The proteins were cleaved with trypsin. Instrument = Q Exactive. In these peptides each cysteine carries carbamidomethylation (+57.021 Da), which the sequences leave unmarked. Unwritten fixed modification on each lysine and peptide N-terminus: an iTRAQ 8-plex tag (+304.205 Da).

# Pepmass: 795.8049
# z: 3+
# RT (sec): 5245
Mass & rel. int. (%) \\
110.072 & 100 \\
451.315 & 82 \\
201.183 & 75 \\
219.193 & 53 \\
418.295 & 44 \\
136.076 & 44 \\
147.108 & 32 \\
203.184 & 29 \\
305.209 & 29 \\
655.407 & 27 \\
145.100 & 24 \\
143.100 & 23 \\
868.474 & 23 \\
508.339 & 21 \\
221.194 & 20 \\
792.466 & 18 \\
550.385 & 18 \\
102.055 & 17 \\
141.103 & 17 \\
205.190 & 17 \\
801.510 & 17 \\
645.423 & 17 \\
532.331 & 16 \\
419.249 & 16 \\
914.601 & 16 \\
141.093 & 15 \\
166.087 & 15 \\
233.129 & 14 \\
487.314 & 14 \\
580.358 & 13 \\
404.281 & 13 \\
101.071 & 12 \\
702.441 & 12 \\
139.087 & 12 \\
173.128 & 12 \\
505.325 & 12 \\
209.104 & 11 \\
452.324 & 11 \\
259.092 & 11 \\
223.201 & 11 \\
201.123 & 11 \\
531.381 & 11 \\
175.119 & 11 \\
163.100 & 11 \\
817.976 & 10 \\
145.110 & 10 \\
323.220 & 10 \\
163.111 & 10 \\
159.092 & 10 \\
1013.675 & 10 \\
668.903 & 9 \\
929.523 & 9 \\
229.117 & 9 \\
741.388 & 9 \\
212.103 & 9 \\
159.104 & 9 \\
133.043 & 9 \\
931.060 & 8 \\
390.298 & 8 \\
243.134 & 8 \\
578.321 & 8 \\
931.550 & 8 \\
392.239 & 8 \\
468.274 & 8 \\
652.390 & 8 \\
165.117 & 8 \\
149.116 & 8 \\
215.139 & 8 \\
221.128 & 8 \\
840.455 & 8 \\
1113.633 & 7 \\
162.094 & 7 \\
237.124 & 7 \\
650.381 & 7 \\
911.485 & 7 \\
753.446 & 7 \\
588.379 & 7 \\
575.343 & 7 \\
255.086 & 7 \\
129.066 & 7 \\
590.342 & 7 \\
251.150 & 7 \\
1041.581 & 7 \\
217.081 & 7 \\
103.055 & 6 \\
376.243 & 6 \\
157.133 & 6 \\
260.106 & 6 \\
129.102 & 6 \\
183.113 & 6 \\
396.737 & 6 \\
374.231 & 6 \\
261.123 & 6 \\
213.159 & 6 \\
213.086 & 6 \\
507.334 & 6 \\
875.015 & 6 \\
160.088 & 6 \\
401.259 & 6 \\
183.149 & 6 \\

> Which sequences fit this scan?
1. LLGNVLVCVLAHHFGK (98%)

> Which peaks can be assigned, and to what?
110.072 (imm(H)); 133.043 (imm(C(cam))); 390.298 (a1); 396.737 (y4++); 418.295 (b1); 451.315 (y1); 508.339 (y2); 531.381 (b2); 655.407 (y3); 702.441 (b4); 792.466 (y4); 801.510 (b5); 914.601 (b6); 929.523 (y5); 1013.675 (b7); 1113.633 (y7)